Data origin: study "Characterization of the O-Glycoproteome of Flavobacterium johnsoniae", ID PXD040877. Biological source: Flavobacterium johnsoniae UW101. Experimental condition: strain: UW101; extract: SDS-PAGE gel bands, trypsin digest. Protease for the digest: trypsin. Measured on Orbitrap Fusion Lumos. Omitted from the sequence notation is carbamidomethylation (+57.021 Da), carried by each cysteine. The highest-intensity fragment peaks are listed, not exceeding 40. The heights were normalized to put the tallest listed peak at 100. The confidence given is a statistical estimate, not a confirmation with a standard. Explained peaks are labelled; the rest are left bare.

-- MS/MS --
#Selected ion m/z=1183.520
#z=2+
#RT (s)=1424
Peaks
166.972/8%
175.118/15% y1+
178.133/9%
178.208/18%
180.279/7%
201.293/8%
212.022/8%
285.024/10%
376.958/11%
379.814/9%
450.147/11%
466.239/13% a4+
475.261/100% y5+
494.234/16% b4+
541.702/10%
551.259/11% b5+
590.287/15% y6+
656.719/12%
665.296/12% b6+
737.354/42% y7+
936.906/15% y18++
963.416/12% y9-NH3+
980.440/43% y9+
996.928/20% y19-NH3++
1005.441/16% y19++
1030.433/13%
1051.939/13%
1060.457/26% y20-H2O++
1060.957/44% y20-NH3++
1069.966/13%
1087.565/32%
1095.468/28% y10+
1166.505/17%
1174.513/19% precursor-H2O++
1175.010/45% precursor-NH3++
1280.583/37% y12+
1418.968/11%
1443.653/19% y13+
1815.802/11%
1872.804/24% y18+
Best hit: LDQHGNGNSYGKDQDFDGGSVR
Probability correct: 0.99
Elemental formula: C97H144N32O38 | Backbone bonds with an ion: 12 of 21 | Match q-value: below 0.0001 | Source protein: TonB-dependent receptor (Fjoh_2466, A5FH32) | Protein positions: 274-295 | Residues whose order the peaks leave open: L1-Q3, G7-S9, G11-K12, Q14-D15, G18-V21